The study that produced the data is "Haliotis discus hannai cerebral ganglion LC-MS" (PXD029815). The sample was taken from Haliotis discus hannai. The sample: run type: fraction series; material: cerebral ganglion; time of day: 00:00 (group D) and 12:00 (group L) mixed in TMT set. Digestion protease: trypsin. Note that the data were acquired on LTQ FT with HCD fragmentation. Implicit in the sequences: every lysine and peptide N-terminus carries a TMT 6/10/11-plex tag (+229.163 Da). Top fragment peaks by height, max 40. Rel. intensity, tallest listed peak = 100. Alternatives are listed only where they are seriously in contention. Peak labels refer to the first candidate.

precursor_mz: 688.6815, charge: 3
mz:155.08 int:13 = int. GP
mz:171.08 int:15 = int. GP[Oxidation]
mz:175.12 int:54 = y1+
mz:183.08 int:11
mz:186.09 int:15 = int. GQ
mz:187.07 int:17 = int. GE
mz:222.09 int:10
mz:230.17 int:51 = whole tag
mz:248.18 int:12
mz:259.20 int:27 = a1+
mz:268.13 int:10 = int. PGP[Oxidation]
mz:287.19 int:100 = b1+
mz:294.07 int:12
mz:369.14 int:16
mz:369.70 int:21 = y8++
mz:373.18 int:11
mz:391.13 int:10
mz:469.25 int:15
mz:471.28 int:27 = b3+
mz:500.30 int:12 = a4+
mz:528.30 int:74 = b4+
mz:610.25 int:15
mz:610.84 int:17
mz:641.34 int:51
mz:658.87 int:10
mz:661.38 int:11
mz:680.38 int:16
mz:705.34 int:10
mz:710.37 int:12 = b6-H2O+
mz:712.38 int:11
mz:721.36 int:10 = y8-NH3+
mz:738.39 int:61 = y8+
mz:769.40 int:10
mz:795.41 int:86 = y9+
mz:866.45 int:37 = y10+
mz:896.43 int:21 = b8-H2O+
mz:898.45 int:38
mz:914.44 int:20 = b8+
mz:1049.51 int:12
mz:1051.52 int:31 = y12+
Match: GPSGP[Oxidation]SGEVGQAGPPGP[Oxidation]AGAR
P(correct): 65%
Alternative assignments: none in contention
Neutral mass: 2063.023 Da